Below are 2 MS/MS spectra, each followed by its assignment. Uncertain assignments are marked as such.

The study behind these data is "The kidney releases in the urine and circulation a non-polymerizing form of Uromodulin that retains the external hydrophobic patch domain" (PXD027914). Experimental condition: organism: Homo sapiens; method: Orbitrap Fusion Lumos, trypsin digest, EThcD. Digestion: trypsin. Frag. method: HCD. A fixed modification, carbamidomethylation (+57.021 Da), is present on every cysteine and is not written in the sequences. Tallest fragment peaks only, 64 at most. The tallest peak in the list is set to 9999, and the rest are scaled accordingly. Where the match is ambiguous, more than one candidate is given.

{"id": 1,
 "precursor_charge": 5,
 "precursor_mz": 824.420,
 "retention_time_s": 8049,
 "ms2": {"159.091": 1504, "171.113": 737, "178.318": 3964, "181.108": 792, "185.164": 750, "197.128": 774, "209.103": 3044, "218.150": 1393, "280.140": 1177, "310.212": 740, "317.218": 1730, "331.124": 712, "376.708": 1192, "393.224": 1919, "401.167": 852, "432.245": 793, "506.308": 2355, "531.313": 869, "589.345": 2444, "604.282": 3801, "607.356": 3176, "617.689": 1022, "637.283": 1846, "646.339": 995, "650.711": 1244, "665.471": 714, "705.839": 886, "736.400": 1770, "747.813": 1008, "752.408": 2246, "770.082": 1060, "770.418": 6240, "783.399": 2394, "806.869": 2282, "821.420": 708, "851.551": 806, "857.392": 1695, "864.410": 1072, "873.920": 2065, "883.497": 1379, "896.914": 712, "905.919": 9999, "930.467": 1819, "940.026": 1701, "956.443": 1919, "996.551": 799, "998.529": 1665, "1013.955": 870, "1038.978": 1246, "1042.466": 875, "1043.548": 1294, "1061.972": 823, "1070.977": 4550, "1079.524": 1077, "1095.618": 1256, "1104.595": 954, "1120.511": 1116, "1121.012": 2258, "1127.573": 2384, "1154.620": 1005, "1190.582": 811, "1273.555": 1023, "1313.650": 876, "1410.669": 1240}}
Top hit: HAAILTYIDEWKKPVLVGGDTPTSDGYM(ox)LFHDVDVAK
How sure: toss-up
Lower-ranked matches: HAAILTYIDEWKKPVIVGGDTPTSDGYM(ox)LFHDVDVAK [toss-up]
Leucine and isoleucine cannot be told apart here.
Marked peaks, assuming the first: 218.15 y2 +AK | 317.22 y3 +V | 432.25 y4 +D | 531.31 y5 +V | 646.34 y6 +D | 783.40 y7 +H | 930.47 y8 +F | 1043.55 y9 +L | 1190.58 y10 +M(ox) | 1410.67 y12 +GY | 705.84 y12++ | 806.87 y14++ +SD | 857.39 y15++ +T | 905.92 y16++ +P | 604.28 y16+++ | 956.44 y17++ +T | 1013.96 y18++ +D | 1042.47 y19++ +G | 1070.98 y20++ +G | 1120.51 y21++ +V | 209.10 b2 +HA | 280.14 b3 +A | 393.22 b4 +I | 506.31 b5 +L | 607.36 b6 +T | 770.42 b7 +Y | 883.50 b8 +I | 998.53 b9 +D | 1127.57 b10 +E | 1313.65 b11 +W | 940.03 b16++ | 736.40 b20+++ | 1154.62 b21++ +T | 770.08 b21+++ | 873.92 y16-CH4SO++ | 896.91 y16-H2O++ | 1038.98 y20-CH4SO++ | 1061.97 y20-H2O++ | 589.35 b6-H2O | 752.41 b7-H2O | 376.71 b7-H2O++ | 181.11 a2 | 171.11 internal-VA | 197.13 internal-PV | 310.21 internal-PVL | 331.12 internal-GGDT | 401.17 internal-PTSD | 159.09 immonium W | 1121.01 y21++ M+1

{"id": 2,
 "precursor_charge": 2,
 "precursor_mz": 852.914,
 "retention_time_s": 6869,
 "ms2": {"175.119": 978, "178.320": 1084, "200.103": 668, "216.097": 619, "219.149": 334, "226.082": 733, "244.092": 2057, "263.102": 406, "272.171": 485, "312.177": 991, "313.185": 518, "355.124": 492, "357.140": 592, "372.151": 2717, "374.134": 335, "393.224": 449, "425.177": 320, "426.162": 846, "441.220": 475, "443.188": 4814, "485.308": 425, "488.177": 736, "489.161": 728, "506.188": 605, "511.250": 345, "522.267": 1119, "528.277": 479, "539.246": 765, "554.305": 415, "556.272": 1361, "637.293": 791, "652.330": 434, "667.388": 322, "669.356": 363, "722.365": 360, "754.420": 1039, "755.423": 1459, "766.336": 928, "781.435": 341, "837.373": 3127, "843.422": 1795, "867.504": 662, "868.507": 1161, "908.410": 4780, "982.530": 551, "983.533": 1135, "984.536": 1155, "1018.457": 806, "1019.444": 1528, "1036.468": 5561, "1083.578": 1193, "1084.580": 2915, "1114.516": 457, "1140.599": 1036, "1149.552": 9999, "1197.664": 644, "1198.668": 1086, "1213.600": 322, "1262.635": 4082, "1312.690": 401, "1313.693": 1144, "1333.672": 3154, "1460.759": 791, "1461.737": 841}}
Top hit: NEQAILQAAEDEFAR
How sure: likely
Lower-ranked matches: NEQAIIQAAEDEFAR [long shot]
Leucine and isoleucine cannot be told apart here.
Marked peaks, assuming the first: 175.12 y1 +R | 393.22 y3 +FA | 522.27 y4 +E | 637.29 y5 +D | 766.34 y6 +E | 837.37 y7 +A | 908.41 y8 +A | 1036.47 y9 +Q | 1149.55 y10 +L | 1262.64 y11 +I | 1333.67 y12 +A | 1461.74 y13 +Q | 244.09 b2 +NE | 372.15 b3 +Q | 443.19 b4 +A | 556.27 b5 +I | 669.36 b6 +L | 1018.46 y9-H2O | 1019.44 y9-NH3 | 722.37 y13-H2O++ | 226.08 b2-H2O | 355.12 b3-NH3 | 425.18 b4-H2O | 426.16 b4-NH3 | 539.25 b5-NH3 | 652.33 b6-NH3 | 216.10 a2 | 528.28 a5 | 200.10 internal-QA | 313.19 internal-QAI